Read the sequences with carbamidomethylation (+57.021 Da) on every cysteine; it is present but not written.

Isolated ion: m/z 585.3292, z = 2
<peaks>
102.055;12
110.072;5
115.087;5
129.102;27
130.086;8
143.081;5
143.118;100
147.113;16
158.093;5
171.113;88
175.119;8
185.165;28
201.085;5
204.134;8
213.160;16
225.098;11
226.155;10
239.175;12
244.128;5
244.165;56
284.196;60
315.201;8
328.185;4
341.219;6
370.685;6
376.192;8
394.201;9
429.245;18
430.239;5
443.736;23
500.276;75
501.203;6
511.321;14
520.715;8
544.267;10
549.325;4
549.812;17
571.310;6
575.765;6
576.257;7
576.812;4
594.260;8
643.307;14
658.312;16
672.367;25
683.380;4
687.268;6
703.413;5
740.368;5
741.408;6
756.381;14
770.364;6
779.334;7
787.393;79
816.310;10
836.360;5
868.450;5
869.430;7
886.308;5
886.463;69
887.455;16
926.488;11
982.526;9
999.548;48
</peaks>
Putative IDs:
  AVLVDKDNAPK (confidence 0.99)
Modified residues: none | Molecular formula: C51H88N14O17 | Calculated mass: 1168.6452 Da | Error: -1.1 ppm | Cleavages seen: 10 of 10 | Protein: 3-hydroxyisobutyryl-CoA hydrolase (AXG93_3017s1090, A0A176WGY0) | Residues: 345-355 | Stretches of unproven order: none
Peaks accounted for: 147.113 (y(1)+); 244.165 (y(2)+); 315.201 (y(3)+); 429.245 (y(4)+); 544.267 (y(5)+); 672.367 (y(6)+); 787.393 (y(7)+); 394.201 (y(7)++); 886.463 (y(8)+); 443.736 (y(8)++); 999.548 (y(9)+); 500.276 (y(9)++); 549.812 (y(10)++); 171.113 (b(2)+); 284.196 (b(3)+); 741.408 (b(7)+); 926.488 (b(9)+); 129.102 (y(1)-H2O+); 130.086 (y(1)-NH3+); 226.155 (y(2)-H2O+); 770.364 (y(7)-NH3+); 868.450 (y(8)-H2O+); 869.430 (y(8)-NH3+); 982.526 (y(9)-NH3+); 143.118 (a(2)+); 576.812 (p-NH3++); 185.165 (int VL-CO); 213.160 (int VL); 244.128 (int DK); 328.185 (int LVD)

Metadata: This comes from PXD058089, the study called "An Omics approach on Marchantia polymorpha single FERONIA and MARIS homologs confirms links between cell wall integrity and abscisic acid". Derived from Marchantia polymorpha. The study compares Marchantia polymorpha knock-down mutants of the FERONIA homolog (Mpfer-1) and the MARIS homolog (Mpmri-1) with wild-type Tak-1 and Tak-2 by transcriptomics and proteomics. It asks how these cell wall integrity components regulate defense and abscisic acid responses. Recorded for this sample: run type: fraction series; material: thallus with rhizoids; pooled conditions: Tak-1, Tak-2, Mpfer-1, Mpmri-1; extract: strong cation exchange fractionation; fraction: SCX fraction 7. The protease used was trypsin. Instrument = Q Exactive Plus; fragmentation = HCD.